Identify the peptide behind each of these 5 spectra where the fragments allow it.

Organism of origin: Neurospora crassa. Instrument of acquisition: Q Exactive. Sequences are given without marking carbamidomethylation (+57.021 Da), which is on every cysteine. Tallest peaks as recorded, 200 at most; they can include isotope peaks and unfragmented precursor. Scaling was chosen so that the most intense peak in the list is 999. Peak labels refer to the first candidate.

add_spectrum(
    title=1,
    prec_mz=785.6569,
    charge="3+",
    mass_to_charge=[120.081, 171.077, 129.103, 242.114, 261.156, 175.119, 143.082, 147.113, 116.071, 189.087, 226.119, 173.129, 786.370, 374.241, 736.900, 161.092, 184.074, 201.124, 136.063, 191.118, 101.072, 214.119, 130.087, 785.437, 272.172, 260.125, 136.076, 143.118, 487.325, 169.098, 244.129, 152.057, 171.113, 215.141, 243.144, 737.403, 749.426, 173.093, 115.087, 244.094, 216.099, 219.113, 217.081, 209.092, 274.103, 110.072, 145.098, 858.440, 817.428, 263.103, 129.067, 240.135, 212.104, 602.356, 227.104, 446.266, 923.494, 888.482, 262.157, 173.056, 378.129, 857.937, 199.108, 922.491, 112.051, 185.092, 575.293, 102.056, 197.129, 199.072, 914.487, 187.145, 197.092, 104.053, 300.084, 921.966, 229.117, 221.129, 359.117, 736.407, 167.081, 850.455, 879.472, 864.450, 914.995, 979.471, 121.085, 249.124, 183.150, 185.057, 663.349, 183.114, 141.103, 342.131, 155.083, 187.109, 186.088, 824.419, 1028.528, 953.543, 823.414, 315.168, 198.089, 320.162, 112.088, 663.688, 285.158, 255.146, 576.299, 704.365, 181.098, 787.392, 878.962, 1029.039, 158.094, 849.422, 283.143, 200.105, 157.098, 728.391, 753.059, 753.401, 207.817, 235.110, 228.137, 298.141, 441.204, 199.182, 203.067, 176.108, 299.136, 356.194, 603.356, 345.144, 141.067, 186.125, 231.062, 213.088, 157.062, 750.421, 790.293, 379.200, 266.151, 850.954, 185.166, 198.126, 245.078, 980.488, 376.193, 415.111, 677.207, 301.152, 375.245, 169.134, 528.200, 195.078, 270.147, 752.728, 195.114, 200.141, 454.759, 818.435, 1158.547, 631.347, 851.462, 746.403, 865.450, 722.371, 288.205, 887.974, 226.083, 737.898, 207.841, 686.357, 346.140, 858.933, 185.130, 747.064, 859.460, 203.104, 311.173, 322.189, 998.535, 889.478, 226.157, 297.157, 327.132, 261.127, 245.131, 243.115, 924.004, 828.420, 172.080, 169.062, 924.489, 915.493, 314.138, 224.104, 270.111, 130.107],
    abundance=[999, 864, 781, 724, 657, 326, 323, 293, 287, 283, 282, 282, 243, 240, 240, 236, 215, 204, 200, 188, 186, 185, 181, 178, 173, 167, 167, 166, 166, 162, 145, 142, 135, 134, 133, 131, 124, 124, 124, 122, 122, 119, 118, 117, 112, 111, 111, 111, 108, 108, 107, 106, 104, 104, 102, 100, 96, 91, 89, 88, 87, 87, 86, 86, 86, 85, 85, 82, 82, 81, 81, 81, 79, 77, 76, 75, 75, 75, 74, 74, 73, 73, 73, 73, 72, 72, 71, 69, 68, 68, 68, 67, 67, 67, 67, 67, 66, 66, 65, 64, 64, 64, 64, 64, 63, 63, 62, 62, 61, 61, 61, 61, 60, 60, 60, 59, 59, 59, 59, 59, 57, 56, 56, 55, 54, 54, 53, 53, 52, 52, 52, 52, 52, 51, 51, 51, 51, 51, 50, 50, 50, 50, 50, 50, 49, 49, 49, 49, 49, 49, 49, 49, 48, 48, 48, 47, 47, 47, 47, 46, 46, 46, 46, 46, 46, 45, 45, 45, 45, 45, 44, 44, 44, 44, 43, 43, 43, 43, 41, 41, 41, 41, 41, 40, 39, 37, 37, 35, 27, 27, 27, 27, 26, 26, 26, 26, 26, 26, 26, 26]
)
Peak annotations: 147.113 (y1), 261.156 (y2), 374.241 (y3), 487.325 (y4), 602.356 (y5), 749.426 (y6), 864.450 (y7), 979.471 (y8), 189.087 (b2), 260.125 (b3), 129.103 (y1-H2O), 130.087 (y1-NH3), 243.144 (y2-H2O), 244.129 (y2-NH3), 171.077 (b2-H2O), 242.114 (b3-H2O), 161.092 (a2), 244.094 (int(DGA)), 274.103 (int(TDG)), 320.162 (int(TAF)), 345.144 (int(TDGA)), 359.117 (int(DGAD)), 376.193 (int(FDL)), 378.129 (int(DDF)), 120.081 (imm. F), 121.085 (imm. F M+1), 130.107 (y1-H2O M+1), 172.080 (b2-H2O M+1), 243.115 (b3-H2O M+1), 245.131 (y2-NH3 M+1), 261.127 (b3 M+1), 262.157 (y2 M+1), 375.245 (y3 M+1), 603.356 (y5 M+1), 750.421 (y6 M+1), 865.450 (y7 M+1), 980.488 (y8 M+1)
Top candidate: STAFTDGADDLS(+79.97)DDDFDLLNK
Probability: 0.90
Alternative assignments: STAFT(+79.97)DGADDLSDDDFDLLNK [0.05]
Same sequence; the site is what is uncertain.
Elemental formula: C96H144N23O44P
Mass error: +0.6 ppm

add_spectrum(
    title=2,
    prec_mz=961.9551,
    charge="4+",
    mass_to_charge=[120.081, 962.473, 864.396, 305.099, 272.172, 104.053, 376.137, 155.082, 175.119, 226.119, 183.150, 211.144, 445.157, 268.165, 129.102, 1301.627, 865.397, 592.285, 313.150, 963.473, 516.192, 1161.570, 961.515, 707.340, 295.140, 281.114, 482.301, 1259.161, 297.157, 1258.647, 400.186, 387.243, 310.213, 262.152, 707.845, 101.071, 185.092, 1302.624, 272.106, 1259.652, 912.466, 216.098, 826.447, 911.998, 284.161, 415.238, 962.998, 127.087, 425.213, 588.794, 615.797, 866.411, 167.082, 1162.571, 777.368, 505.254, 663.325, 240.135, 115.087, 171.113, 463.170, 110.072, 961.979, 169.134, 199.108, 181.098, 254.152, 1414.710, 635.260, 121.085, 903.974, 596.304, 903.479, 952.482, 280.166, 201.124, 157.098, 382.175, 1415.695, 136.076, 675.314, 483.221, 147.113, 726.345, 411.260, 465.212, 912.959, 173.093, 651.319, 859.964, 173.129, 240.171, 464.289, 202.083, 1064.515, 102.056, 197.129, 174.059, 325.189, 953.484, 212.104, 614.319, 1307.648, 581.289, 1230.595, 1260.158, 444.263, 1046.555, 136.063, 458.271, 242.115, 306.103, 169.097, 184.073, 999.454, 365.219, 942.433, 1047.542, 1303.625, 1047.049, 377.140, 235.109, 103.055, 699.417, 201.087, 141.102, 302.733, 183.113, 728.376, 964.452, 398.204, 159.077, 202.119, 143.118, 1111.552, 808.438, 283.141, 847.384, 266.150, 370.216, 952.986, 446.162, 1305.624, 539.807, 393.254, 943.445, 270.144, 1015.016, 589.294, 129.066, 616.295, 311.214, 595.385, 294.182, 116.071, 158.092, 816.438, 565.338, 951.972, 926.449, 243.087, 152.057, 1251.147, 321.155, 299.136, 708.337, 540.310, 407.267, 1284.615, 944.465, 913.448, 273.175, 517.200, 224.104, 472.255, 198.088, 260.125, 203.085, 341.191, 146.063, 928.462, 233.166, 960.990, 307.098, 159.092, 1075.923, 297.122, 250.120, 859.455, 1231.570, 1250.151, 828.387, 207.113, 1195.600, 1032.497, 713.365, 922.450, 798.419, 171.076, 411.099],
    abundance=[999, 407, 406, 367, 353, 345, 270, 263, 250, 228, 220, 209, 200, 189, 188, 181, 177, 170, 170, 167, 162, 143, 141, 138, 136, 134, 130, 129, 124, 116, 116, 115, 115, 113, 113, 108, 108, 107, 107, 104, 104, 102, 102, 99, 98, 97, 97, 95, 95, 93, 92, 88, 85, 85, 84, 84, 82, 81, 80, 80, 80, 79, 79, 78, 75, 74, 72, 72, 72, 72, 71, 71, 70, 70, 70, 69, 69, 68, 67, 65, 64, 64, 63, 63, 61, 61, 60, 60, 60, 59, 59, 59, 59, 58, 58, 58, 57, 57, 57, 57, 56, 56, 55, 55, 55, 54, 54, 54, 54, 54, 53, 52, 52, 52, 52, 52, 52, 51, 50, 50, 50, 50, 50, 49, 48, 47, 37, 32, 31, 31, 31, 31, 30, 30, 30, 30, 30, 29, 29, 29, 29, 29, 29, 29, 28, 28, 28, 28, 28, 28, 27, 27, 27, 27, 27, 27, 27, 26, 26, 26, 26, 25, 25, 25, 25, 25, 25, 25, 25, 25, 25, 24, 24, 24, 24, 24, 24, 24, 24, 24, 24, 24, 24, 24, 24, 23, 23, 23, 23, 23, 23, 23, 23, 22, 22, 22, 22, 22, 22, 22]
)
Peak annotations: -
Top candidate: none found

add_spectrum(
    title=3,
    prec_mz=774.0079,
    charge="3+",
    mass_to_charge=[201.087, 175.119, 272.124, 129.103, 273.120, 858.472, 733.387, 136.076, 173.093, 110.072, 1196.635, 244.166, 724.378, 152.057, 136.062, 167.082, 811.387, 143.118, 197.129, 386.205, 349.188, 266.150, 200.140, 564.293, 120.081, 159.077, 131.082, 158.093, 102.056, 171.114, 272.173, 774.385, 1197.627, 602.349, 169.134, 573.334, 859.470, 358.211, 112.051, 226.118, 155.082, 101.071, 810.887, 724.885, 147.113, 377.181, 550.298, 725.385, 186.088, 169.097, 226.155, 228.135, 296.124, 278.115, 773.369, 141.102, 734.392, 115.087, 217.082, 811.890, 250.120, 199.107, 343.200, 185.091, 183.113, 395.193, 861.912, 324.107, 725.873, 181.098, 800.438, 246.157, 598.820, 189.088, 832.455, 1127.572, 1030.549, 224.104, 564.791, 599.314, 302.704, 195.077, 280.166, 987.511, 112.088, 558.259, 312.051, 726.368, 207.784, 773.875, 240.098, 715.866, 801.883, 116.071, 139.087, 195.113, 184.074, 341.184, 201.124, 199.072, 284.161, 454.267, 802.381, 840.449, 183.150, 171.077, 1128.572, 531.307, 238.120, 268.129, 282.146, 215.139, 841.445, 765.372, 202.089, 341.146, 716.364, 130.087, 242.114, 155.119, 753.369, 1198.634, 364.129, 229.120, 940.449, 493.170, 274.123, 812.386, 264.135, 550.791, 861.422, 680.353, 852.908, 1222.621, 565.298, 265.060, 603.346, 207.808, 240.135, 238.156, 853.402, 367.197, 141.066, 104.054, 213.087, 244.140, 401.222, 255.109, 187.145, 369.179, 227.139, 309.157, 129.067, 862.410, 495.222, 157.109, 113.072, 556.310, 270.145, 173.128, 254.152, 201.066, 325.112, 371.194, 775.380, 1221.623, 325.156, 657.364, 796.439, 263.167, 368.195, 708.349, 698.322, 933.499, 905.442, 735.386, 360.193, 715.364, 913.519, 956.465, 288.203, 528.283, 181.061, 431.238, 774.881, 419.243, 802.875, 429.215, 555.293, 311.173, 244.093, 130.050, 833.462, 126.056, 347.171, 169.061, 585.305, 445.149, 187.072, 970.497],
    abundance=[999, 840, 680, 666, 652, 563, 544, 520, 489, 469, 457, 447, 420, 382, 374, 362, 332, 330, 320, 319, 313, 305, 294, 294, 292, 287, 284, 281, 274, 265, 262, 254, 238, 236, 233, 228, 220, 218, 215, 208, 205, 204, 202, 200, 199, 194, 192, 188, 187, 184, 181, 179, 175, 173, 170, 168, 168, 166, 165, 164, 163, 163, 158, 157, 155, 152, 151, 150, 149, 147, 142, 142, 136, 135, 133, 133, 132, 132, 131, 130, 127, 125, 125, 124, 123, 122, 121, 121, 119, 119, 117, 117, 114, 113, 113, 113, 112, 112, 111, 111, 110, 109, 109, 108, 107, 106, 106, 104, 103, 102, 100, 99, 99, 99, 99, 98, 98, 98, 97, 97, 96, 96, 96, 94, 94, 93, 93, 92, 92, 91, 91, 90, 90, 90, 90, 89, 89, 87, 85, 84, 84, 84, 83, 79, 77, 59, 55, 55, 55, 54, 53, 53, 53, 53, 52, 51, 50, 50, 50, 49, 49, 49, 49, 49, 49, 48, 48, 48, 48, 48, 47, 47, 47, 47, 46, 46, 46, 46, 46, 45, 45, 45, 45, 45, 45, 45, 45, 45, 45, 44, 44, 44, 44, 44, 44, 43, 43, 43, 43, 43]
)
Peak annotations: 147.113 (y1), 244.166 (y2), 531.307 (y4), 602.349 (y5), 733.387 (y6), 367.197 (y6++), 832.455 (y7), 933.499 (y8), 1030.549 (y9), 201.087 (b2), 272.124 (b3), 371.194 (b4), 129.103 (y1-H2O), 130.087 (y1-NH3), 226.155 (y2-H2O), 227.139 (y2-NH3), 1196.635 (y11-H3PO4), 598.820 (y11-H3PO4++), 680.353 (y12-H3PO4++), 861.912 (y15-H3PO4++), 765.372 (b8-H3PO4), 173.093 (a2), 343.200 (a4), 360.193 (int(PVY)), 364.129 (int(S(+79.97)PV)), 429.215 (int(PTVM)), 493.170 (int(VES(+79.97)P)), 102.056 (imm. E), 104.054 (imm. M), 112.088 (imm. R-NH3), 136.076 (imm. Y), 202.089 (b2 M+1), 599.314 (y11-H3PO4++ M+1), 603.346 (y5 M+1), 734.392 (y6 M+1), 735.386 (y6 M+2), 833.462 (y7 M+1), 862.410 (y15-H3PO4++ M+1), 1197.627 (y11-H3PO4 M+1), 1198.634 (y11-H3PO4 M+2)
Top candidate: AEAVES(+79.97)PVYPS(+79.97)PTVMAMRPK
Probability: 0.95
Elemental formula: C95H156N24O35P2S2
Mass error: -2.7 ppm

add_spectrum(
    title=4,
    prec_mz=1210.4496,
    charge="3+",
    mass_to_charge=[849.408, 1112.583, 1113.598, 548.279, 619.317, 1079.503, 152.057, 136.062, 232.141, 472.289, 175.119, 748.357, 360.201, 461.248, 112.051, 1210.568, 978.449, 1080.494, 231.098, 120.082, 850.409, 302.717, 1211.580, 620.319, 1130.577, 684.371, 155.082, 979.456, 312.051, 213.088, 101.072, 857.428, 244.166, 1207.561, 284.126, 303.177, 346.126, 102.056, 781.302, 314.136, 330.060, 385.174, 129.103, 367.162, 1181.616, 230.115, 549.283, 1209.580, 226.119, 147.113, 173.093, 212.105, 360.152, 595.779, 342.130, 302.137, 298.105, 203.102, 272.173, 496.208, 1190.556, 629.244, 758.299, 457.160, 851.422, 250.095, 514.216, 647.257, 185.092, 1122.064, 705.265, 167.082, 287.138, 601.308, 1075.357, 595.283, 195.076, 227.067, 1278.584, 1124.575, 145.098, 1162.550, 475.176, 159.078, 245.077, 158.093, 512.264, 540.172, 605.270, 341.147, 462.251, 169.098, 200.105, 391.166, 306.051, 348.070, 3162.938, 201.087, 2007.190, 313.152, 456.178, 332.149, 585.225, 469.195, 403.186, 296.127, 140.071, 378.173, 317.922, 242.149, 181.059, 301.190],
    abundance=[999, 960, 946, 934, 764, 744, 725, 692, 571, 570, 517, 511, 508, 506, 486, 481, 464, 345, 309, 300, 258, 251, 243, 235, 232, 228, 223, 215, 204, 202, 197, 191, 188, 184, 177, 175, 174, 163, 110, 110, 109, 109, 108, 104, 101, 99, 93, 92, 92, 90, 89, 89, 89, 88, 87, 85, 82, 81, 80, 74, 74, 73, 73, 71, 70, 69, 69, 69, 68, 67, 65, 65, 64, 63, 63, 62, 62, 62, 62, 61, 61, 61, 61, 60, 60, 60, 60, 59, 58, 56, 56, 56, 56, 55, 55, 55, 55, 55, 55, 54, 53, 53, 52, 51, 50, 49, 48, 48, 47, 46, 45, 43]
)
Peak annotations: -
Top candidate: unidentified

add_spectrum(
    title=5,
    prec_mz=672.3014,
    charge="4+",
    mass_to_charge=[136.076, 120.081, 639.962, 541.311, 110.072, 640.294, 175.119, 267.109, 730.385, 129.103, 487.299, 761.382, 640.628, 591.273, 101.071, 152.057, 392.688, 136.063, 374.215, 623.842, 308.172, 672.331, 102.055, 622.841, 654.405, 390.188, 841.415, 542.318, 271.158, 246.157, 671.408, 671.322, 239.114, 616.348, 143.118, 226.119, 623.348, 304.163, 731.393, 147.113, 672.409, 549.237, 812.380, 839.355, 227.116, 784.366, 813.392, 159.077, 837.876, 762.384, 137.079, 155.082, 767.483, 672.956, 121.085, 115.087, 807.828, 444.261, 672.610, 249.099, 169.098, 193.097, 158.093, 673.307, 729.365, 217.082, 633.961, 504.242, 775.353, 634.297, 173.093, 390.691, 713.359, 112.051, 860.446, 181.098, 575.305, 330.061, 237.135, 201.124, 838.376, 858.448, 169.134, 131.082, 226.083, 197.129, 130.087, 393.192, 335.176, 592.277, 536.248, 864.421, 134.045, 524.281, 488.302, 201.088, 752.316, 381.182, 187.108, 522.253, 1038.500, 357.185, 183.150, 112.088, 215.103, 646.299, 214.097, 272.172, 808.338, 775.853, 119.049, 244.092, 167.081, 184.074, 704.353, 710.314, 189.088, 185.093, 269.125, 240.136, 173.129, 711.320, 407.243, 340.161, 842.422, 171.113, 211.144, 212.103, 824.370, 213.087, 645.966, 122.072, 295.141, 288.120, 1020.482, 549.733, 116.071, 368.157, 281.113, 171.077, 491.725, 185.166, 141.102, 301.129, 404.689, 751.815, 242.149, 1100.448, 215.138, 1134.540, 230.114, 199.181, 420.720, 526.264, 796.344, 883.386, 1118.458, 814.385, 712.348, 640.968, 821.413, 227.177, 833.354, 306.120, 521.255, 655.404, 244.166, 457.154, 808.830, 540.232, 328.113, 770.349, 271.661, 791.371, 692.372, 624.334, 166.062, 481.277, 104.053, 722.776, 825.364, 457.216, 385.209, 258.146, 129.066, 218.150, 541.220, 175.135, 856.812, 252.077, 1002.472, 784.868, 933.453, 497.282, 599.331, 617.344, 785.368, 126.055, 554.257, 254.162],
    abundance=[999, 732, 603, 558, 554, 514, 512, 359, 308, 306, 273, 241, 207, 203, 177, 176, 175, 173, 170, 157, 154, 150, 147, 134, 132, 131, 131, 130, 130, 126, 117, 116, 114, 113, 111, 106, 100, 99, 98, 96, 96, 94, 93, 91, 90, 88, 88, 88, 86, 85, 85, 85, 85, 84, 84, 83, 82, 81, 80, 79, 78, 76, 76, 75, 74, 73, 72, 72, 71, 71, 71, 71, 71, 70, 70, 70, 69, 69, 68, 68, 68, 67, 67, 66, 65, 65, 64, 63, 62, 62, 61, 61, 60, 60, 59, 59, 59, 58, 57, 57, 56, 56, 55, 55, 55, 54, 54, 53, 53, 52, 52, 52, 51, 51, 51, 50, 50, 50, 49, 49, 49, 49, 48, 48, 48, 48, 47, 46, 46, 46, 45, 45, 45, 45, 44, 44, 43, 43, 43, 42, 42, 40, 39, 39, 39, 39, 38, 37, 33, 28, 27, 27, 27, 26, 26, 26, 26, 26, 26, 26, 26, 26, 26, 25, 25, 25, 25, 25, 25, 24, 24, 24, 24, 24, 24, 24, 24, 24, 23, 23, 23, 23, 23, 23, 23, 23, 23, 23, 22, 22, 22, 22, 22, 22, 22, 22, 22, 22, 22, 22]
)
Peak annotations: 175.119 (y1), 246.157 (y2), 374.215 (y3), 487.299 (y4), 616.348 (y5), 730.385 (y6), 858.448 (y7), 267.109 (b2), 368.157 (b3), 554.257 (b5), 833.354 (b15++), 1100.448 (b19++), 158.093 (y1-NH3), 357.185 (y3-NH3), 713.359 (y6-NH3), 841.415 (y7-NH3), 420.720 (y7-H2O++), 249.099 (b2-H2O), 536.248 (b5-H2O), 752.316 (b7-H2O), 839.355 (b8-H3PO4), 784.366 (b15-H3PO4++), 239.114 (a2), 340.161 (a3), 526.264 (a5), 101.071 (imm. Q), 102.055 (imm. E), 110.072 (imm. H), 112.088 (imm. R-NH3), 120.081 (imm. F), 136.076 (imm. Y), 121.085 (imm. F M+1), 137.079 (imm. Y M+1), 488.302 (y4 M+1), 617.344 (y5 M+1), 731.393 (y6 M+1), 784.868 (b15-H3PO4++ M+1), 785.368 (b15-H3PO4++ M+2), 842.422 (y7-NH3 M+1)
Top candidate: HETSVTDS(+79.97)PRPSFSGYQNELQAR
Probability: 0.25
Alternative assignments: HETS(+79.97)VTDSPRPSFSGYQNELQAR [0.25]; HETSVT(+79.97)DSPRPSFSGYQNELQAR [0.10]; HET(+79.97)SVTDSPRPSFSGYQNELQAR [0.10]; none of these [0.30]
Same sequence; the site is what is uncertain.